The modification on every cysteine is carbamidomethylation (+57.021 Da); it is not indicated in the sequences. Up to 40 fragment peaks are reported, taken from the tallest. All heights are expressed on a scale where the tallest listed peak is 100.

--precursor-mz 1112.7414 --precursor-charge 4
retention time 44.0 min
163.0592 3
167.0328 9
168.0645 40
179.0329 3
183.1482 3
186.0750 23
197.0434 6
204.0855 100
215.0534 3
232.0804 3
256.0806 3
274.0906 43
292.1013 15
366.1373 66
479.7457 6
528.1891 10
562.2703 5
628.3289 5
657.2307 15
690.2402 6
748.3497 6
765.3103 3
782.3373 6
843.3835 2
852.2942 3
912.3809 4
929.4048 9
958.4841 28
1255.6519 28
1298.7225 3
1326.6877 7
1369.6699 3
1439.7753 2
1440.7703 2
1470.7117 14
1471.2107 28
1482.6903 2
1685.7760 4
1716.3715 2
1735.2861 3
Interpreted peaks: -
Call: none found
Observed mass: 4446.936 Da

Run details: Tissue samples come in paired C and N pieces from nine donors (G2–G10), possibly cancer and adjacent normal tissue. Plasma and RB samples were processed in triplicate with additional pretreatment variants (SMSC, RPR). Protein cleavage by trypsin. How were the ions fragmented? By HCD.